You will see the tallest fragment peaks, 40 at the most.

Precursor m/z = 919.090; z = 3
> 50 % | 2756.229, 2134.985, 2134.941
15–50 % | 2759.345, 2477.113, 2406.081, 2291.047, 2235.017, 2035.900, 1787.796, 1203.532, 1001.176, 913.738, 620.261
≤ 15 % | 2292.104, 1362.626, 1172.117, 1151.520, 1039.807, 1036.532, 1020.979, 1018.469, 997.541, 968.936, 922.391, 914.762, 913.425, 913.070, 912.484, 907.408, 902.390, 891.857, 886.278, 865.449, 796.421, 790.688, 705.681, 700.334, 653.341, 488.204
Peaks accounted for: 700.334 is y6 | 1787.796 is y16 | 2035.900 is y18 | 1018.469 is y18^2 | 2134.985 is y19 | 2291.047 is y21 | 620.261 is b6 | 907.408 is y8-17 | 913.070 is precursor-17^3
Proposed peptide: YDANGVVTFDTQDTGFVHSSYGM[+15.9949]VK picked at isotope +1 (prob. 40%)

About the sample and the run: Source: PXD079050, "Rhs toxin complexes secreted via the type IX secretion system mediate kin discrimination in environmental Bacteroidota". The biological source of the sample is Chryseobacterium nematophagum. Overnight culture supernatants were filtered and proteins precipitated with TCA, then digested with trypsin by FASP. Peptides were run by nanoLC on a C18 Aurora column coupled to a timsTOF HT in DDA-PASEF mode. Recorded for this sample: material: culture supernatant (secreted proteins); genotype: wild type; time: overnight culture; extract: TCA precipitation. Digestion of the proteins employed trypsin. MS/MS acquired on timsTOF HT.